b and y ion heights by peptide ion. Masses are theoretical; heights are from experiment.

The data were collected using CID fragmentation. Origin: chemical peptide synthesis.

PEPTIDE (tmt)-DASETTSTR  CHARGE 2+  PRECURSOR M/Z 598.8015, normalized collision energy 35
175.119 150 y1
232.627 20 y4^2+
276.167 60 y2
283.151 20 y5^2+
345.197 689 b1
347.672 50 y6^2+
363.199 70 y3
391.188 20 y7^2+
416.234 220 b2
426.707 40 y8^2+
464.246 90 y4
503.266 280 b3
565.294 999 y5
632.309 869 b4
694.337 90 y6
733.357 310 b5
781.369 250 y7
834.404 380 b6
852.406 759 y8
921.436 240 b7
1022.484 250 b8

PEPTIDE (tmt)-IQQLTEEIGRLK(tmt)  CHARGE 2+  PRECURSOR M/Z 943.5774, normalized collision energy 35
343.254 430 b1
376.276 480 y1
471.313 470 b2
472.808 100 y6^2+
489.360 310 y2
537.329 20 y7^2+
587.853 50 y8^2+
599.371 719 b3
644.395 50 y9^2+
645.461 120 y3
699.401 669 b10^2+
702.482 509 y4
708.425 150 y10^2+
712.456 500 b4
755.943 180 b11^2+
772.454 360 y11^2+
813.503 400 b5
815.566 999 y5
944.609 50 y6
1071.588 799 b7
1073.652 370 y7
1174.699 879 y8
1184.672 280 b8
1241.694 130 b9
1287.783 500 y9
1397.795 270 b10
1415.842 320 y10
1510.879 240 b11
1543.901 619 y11

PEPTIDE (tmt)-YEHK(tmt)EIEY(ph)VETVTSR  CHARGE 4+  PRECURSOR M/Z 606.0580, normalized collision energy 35
231.637 10 y4^2+
262.151 40 y2
330.171 40 b3^2+
339.536 30 b4^3+
363.199 240 y3
382.550 230 b5^3+
396.217 10 y7^2+
420.245 190 b6^3+
462.267 200 y4
463.259 549 b7^3+
508.800 110 b4^2+
517.731 40 y8^2+
522.276 40 b2
544.269 999 b8^3+
563.315 460 y5
573.321 240 b5^2+
577.292 280 b9^3+
582.253 110 y9^2+
588.299 70 y12^3+
620.306 460 b10^3+
629.863 220 b6^2+
633.985 20 y13^3+
638.795 40 y10^2+
653.988 160 b11^3+
677.000 30 y14^3+
692.357 400 y6
694.385 210 b7^2+
703.316 10 y11^2+
720.694 50 b13^3+
749.704 40 b14^3+
791.426 80 y7
815.900 270 b8^2+
865.434 160 b9^2+
881.945 10 y12^2+
929.955 140 b10^2+
980.479 20 b11^2+
1016.593 30 b4
1034.455 50 y8
1145.635 30 b5
1163.498 30 y9